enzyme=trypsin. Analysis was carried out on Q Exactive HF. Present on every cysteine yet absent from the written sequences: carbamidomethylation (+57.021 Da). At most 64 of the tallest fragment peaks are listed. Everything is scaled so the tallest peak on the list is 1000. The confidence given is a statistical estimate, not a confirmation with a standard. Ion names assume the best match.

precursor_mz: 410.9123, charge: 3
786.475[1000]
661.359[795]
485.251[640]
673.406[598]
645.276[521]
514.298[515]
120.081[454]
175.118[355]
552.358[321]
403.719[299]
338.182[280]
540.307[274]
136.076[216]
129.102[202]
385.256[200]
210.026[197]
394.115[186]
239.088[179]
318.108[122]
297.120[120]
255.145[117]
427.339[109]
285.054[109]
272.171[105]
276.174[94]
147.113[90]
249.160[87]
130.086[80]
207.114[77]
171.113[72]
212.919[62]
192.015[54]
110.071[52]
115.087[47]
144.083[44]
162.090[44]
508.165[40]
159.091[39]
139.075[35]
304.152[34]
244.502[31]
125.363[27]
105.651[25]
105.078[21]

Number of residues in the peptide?
Number of residues: 10.

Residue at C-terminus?
The residue is arginine (R).

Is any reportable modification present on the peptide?
No, there is none to report.

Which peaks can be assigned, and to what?
ion	m/z
y1 +R	175.12
y2 +P	272.17
y3 +L	385.26
y4 +E	514.30
y5 +F	661.36
y2-17	255.15
imm. F	120.08

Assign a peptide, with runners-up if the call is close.
KLQTVFELPR (prob. 0.99)

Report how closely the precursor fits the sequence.
theoretical_mz=410.9117; error=+1.5 ppm.

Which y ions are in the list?
y1, y2, y3, y4 and y5.

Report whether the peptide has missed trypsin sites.
No cut occurred after K1, so the count is 1.